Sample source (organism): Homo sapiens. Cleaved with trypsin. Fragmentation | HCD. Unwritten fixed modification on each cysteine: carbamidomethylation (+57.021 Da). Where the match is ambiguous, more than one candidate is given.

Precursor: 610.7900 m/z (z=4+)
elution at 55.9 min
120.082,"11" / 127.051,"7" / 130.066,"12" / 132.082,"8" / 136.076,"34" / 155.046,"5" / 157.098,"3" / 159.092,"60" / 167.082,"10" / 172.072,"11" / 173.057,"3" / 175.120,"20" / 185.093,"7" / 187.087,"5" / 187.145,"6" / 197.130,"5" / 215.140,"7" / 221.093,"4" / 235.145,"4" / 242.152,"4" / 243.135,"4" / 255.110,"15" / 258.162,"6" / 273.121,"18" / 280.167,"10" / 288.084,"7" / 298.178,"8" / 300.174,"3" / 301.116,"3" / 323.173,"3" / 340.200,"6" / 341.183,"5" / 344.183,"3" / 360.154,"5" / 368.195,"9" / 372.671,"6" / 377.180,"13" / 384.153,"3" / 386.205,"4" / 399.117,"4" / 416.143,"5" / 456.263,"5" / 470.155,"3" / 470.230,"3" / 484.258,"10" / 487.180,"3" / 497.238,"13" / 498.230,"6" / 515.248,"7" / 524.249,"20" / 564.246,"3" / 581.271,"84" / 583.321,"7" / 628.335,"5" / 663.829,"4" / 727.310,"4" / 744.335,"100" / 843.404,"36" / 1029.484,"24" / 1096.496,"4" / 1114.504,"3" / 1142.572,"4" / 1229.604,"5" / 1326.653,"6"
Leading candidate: GNTIEIQGDDAPSLWVYGFSDR
Reliability: probable, 90%
Modifications: none | Formula: C108H158N28O37 | Source protein: Beta-crystallin B1 (CRYBB1, P53674) | Position in protein: 161-182 | Neutral mass: 2439.131 Da | Order not fixed by the main ion series: G1-N2, Q7-A11, S20-D21
Identified fragments: F immonium 120.082, Y immonium 136.076, b2-NH3 155.046, int PS-CO 157.098, W immonium 159.092, int PS-H2O 167.082, b2 172.072, int GD 173.057, y1 175.120, int PS 185.093, int TI-CO 187.145, int TI-H2O 197.130, int TI 215.140, int YG 221.093, int IQ 242.152, int IE 243.135, b3-H2O 255.110, b3 273.121, int PSL-H2O 280.167, int GDD 288.084, int PSL 298.178, int LW 300.174, int QGD 301.116, int TIE 344.183, y3-NH3 360.154, b4-H2O 368.195, y6(2+) 372.671, y3 377.180, b4 386.205, int QGDD 416.143, int PSLW 484.258, b5-H2O 497.238, b5 515.248, y4 524.249, y5-NH3 564.246, y5 581.271, b6 628.335, y11(2+) 663.829, y6-NH3 727.310, y6 744.335, y7 843.404, y8 1029.484, b11-H2O 1096.496, b11 1114.504, y9 1142.572, y10 1229.604, y11 1326.653